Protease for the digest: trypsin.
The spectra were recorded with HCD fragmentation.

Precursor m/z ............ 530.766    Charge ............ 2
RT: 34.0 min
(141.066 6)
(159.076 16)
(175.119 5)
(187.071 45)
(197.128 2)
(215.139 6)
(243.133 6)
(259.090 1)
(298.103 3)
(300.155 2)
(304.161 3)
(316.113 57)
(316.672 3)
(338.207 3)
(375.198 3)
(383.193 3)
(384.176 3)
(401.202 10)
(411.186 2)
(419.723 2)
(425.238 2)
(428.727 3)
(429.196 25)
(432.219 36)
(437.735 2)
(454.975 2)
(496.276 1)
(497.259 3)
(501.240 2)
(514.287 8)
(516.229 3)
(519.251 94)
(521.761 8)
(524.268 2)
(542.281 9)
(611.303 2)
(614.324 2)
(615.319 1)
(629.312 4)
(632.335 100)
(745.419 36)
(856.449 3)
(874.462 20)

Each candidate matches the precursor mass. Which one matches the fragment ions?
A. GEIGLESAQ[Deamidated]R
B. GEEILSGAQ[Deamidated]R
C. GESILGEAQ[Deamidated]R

B, GEEILSGAQ[Deamidated]R.

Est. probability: 0.99
Annotated peaks:
ion	m/z
y6	632.34
y5	519.25
b3	316.11
b2	187.07
y7	745.42
y4	432.22
b4	429.20
y8	874.46
a2	159.08
a4	401.20
b5	542.28
a5	514.29
p-H2O 2+	521.76
int EI-CO	215.14
int EI	243.13
y1	175.12
b6	629.31
y8-H2O	856.45
y3	375.20
y6 2+	316.67
y2	304.16
b3-H2O	298.10
y8-H2O 2+	428.73
b4-H2O	411.19
y8 2+	437.74
b5-H2O	524.27
y6-H2O	614.32
b6-H2O	611.30
y5-H2O	501.24
int EE	259.09